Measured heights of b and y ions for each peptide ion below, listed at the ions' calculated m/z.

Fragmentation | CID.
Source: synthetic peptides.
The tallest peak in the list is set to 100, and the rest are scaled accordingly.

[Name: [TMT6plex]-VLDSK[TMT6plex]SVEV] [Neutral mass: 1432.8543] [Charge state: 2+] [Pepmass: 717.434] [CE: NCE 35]
m/z | 相対強度 | 帰属
----- | ----- | -----
329.239 | 13 | b1
442.323 | 8 | b2
501.323 | 13 | b5^2
544.839 | 26 | b6^2
557.350 | 70 | b3
594.374 | 33 | b7^2
644.382 | 4 | b4
658.895 | 100 | b8^2
790.487 | 3 | y5
877.519 | 66 | y6
992.546 | 11 | y7
1001.640 | 1 | b5
1088.672 | 1 | b6
1105.630 | 21 | y8
1187.740 | 2 | b7

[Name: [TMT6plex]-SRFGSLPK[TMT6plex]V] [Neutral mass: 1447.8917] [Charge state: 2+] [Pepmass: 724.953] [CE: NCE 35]
m/z | 相対強度 | 帰属
----- | ----- | -----
317.202 | 2 | b1
386.760 | 4 | y5^2
415.271 | 3 | y6^2
473.303 | 15 | b2
475.344 | 4 | y2
487.785 | 2 | b7^2
566.856 | 4 | y8^2
572.397 | 68 | y3
620.372 | 3 | b3
666.414 | 100 | b8^2
677.393 | 7 | b4
685.481 | 9 | y4
764.425 | 5 | b5
772.513 | 3 | y5
829.534 | 12 | y6
877.509 | 28 | b6
974.562 | 3 | b7
976.603 | 22 | y7
1132.704 | 1 | y8

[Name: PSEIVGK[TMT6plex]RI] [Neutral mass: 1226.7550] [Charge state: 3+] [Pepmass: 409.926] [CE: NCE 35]
m/z | 相対強度 | 帰属
----- | ----- | -----
185.092 | 3 | b2
314.135 | 3 | b3
323.234 | 1 | y3^2
351.745 | 8 | y4^2
401.279 | 15 | y5^2
427.219 | 2 | b4
457.821 | 20 | y6^2
522.342 | 62 | y7^2
526.287 | 2 | b5
548.837 | 5 | b8^2
565.858 | 100 | y8^2

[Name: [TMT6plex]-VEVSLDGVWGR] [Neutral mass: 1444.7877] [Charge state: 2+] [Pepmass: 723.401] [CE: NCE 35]
m/z | 相対強度 | 帰属
----- | ----- | -----
329.239 | 9 | b1
401.714 | 6 | y7^2
418.220 | 2 | y3
458.281 | 20 | b2
557.350 | 12 | b3
574.310 | 100 | y5
644.382 | 8 | b4
689.337 | 4 | y6
757.466 | 4 | b5
802.421 | 4 | y7
872.493 | 85 | b6
889.453 | 12 | y8
929.514 | 9 | b7
988.521 | 15 | y9
1028.583 | 15 | b8
1117.564 | 16 | y10
1214.662 | 2 | b9
1271.683 | 5 | b10

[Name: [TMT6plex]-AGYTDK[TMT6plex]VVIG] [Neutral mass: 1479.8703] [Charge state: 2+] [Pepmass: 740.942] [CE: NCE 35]
m/z | 相対強度 | 帰属
----- | ----- | -----
301.207 | 3 | b1
358.229 | 3 | b2
521.292 | 4 | b3
547.816 | 18 | b6^2
597.350 | 52 | b7^2
622.340 | 4 | b4
646.884 | 100 | b8^2
703.426 | 67 | b9^2
859.545 | 2 | y6
960.593 | 3 | y7
1123.656 | 2 | y8
1180.677 | 3 | y9

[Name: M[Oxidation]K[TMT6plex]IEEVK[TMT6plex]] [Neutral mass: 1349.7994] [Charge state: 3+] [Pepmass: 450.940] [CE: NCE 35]
m/z | 相対強度 | 帰属
----- | ----- | -----
188.642 | 1 | y1^2
238.176 | 2 | y2^2
253.154 | 2 | b2^2
302.697 | 2 | y3^2
309.696 | 8 | b3^2
367.218 | 5 | y4^2
374.217 | 10 | b4^2
376.276 | 100 | y1
423.760 | 26 | y5^2
438.739 | 13 | b5^2
475.344 | 42 | y2
488.273 | 15 | b6^2
505.301 | 15 | b2
602.389 | 5 | y6^2
604.387 | 35 | y3
618.385 | 9 | b3
733.429 | 16 | y4
747.427 | 3 | b4
846.513 | 1 | y5

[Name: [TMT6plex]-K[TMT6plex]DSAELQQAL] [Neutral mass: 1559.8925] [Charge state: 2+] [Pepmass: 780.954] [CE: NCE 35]
m/z | 相対強度 | 帰属
----- | ----- | -----
331.198 | 1 | y3
495.287 | 7 | b5^2
551.829 | 11 | b6^2
587.428 | 3 | b1
615.858 | 22 | b7^2
679.888 | 100 | b8^2
701.383 | 6 | y6
702.455 | 18 | b2
715.406 | 100 | b9^2
859.452 | 2 | y8
860.524 | 4 | b4
989.567 | 8 | b5
1102.651 | 9 | b6
1230.709 | 10 | b7

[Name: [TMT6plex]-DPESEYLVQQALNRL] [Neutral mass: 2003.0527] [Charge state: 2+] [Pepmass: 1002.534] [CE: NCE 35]
m/z | 相対強度 | 帰属
----- | ----- | -----
345.197 | 46 | b1
402.246 | 3 | y3
442.250 | 3 | b2
471.280 | 2 | y8^2
515.330 | 6 | y4
571.292 | 16 | b3
586.367 | 10 | y5
658.325 | 8 | b4
673.875 | 3 | y11^2
714.426 | 11 | y6
717.391 | 2 | y12^2
781.912 | 2 | y13^2
787.367 | 26 | b5
830.439 | 6 | y14^2
842.484 | 26 | y7
936.986 | 41 | b14^2
941.553 | 27 | y8
950.430 | 26 | b6
1054.637 | 19 | y9
1063.515 | 27 | b7
1162.583 | 29 | b8
1217.700 | 28 | y10
1290.641 | 10 | b9
1346.743 | 10 | y11
1418.700 | 9 | b10
1433.775 | 25 | y12
1489.737 | 5 | b11
1562.817 | 3 | y13
1602.821 | 3 | b12
1659.870 | 100 | y14
1716.864 | 2 | b13

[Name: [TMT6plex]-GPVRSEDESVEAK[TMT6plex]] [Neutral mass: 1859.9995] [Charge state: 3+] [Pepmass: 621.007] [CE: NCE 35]
m/z | 相対強度 | 帰属
----- | ----- | -----
320.211 | 3 | b4^2
363.727 | 3 | b5^2
376.276 | 13 | y1
428.248 | 7 | b6^2
446.253 | 3 | y6^2
447.313 | 16 | y2
483.313 | 8 | b3
485.761 | 100 | b7^2
550.283 | 38 | b8^2
568.288 | 3 | y8^2
576.355 | 39 | y3
593.799 | 25 | b9^2
639.414 | 8 | b4
643.333 | 10 | b10^2
675.424 | 7 | y4
689.854 | 2 | y10^2
707.854 | 37 | b11^2
743.373 | 3 | b12^2
762.456 | 20 | y5
787.915 | 5 | y12^2
855.489 | 1 | b6
891.498 | 24 | y6
970.516 | 4 | b7
1006.525 | 6 | y7
1186.590 | 2 | b9
1285.659 | 2 | b10

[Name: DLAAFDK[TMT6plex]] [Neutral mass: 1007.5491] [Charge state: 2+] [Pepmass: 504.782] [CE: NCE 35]
m/z | 相対強度 | 帰属
----- | ----- | -----
229.118 | 22 | b2
300.155 | 41 | b3
355.208 | 2 | y4^2
371.193 | 72 | b4
376.276 | 62 | y1
390.726 | 37 | y5^2
447.268 | 11 | y6^2
518.261 | 54 | b5
633.288 | 12 | b6
638.371 | 100 | y3
709.408 | 36 | y4
780.445 | 10 | y5

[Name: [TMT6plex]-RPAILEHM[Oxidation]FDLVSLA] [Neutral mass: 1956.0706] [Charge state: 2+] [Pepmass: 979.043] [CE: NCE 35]
m/z | 相対強度 | 帰属
----- | ----- | -----
386.271 | 7 | b1
483.324 | 2 | b2
502.324 | 2 | y5
523.819 | 5 | b7^2
524.760 | 2 | y9^2
554.361 | 2 | b3
597.337 | 6 | b8^2
667.445 | 6 | b4
670.871 | 4 | b9^2
728.384 | 100 | b10^2
737.884 | 1 | y13^2
764.419 | 3 | y7
780.529 | 9 | b5
784.926 | 58 | b11^2
786.411 | 4 | y14^2
834.461 | 46 | b12^2
877.977 | 29 | b13^2
909.572 | 27 | b6
911.454 | 7 | y8
934.519 | 27 | b14^2
1046.631 | 12 | b7
1048.513 | 7 | y9
1177.556 | 1 | y10
1193.666 | 3 | b8
1290.640 | 2 | y11
1340.735 | 2 | b9
1455.762 | 4 | b10
1568.846 | 1 | b11
1571.814 | 3 | y14